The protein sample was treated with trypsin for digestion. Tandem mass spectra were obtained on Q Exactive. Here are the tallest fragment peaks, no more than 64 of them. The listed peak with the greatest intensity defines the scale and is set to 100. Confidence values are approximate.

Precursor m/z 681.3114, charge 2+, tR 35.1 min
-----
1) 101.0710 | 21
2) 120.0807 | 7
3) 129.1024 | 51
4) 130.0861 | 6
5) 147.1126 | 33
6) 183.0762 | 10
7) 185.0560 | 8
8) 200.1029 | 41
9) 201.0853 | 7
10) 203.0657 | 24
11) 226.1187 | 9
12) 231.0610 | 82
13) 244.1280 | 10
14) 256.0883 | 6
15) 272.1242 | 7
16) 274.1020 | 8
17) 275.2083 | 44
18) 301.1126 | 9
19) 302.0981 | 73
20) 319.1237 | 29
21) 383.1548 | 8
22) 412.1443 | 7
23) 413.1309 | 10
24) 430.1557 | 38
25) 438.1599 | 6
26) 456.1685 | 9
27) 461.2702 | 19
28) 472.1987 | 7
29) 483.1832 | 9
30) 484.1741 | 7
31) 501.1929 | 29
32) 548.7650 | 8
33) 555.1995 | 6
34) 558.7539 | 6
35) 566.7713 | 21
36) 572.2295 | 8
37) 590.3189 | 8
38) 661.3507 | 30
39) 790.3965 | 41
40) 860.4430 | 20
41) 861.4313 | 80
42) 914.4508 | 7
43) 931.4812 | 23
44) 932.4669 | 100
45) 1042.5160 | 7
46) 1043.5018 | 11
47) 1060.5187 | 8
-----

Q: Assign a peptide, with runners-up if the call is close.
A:
  DDAQAAEAEAN(deam)KK	99%

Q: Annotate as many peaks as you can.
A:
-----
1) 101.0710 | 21 [Q immonium]
2) 120.0807 | 7 [?]
3) 129.1024 | 51 [y1-H2O]
4) 130.0861 | 6 [y1-NH3]
5) 147.1126 | 33 [y1]
6) 183.0762 | 10 [AE-H2O internal]
7) 185.0560 | 8 [?]
8) 200.1029 | 41 [AQ internal]
9) 201.0853 | 7 [AE internal]
10) 203.0657 | 24 [a2]
11) 226.1187 | 9 [?]
12) 231.0610 | 82 [b2]
13) 244.1280 | 10 [N(deam)K internal]
14) 256.0883 | 6 [?]
15) 272.1242 | 7 [AAE internal]
16) 274.1020 | 8 [a3]
17) 275.2083 | 44 [y2]
18) 301.1126 | 9 [?]
19) 302.0981 | 73 [b3]
20) 319.1237 | 29 [?]
21) 383.1548 | 8 [?]
22) 412.1443 | 7 [b4-H2O]
23) 413.1309 | 10 [b4-NH3]
24) 430.1557 | 38 [b4]
25) 438.1599 | 6 [?]
26) 456.1685 | 9 [?]
27) 461.2702 | 19 [y4]
28) 472.1987 | 7 [?]
29) 483.1832 | 9 [b5-H2O]
30) 484.1741 | 7 [?]
31) 501.1929 | 29 [b5]
32) 548.7650 | 8 [?]
33) 555.1995 | 6 [b6-NH3]
34) 558.7539 | 6 [?]
35) 566.7713 | 21 [?]
36) 572.2295 | 8 [b6]
37) 590.3189 | 8 [y5]
38) 661.3507 | 30 [y6]
39) 790.3965 | 41 [y7]
40) 860.4430 | 20 [?]
41) 861.4313 | 80 [y8]
42) 914.4508 | 7 [y9-H2O]
43) 931.4812 | 23 [?]
44) 932.4669 | 100 [y9]
45) 1042.5160 | 7 [y10-H2O]
46) 1043.5018 | 11 [y10-NH3]
47) 1060.5187 | 8 [y10]
-----

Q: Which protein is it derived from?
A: Neuromodulin (EGK_11312, G7MKD0, Macaca mulatta), residues 94 to 106 (shared; other genes: 1).

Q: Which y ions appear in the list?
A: y1, y2, y4, y5, y6, y7, y8, y9 and y10.

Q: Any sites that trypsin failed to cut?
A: Number missed: 1, directly after K12.

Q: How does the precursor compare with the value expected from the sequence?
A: Theoretical m/z 681.3126; mass error -1.8 ppm.